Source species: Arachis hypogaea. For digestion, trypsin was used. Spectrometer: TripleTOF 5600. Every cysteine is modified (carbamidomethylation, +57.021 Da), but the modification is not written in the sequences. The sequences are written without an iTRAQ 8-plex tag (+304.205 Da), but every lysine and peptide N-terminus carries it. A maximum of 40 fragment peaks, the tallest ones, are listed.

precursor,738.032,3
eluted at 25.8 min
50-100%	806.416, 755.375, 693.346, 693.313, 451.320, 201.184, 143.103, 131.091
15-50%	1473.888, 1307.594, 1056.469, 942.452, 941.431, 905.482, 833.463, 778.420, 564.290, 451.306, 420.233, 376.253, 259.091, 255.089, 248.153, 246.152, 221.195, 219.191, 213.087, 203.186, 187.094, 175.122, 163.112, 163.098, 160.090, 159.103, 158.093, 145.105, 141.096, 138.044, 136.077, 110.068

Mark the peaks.
175.122 y1
755.375 y6
941.431 y8
1056.469 y9
1307.594 y12
420.233 b1
564.290 b3
693.346 b4
806.416 b5
905.482 b6
158.093 y1-NH3
778.420 a5
136.077 imm. Y

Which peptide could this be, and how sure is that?
#1 DGSEIVPGPDGEGFVNYR (confidence 0.99)

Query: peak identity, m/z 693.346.
The peak at m/z 693.346 is assigned to b4, which represents the first 4 residues (DGSE), charge 1+.

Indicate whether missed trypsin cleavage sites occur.
No missed sites.

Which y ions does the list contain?
y1, y6, y8, y9 and y12.

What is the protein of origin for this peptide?
RING-type domain-containing protein (Ahy_A03g012309, A0A445DT17), residues 92 to 109.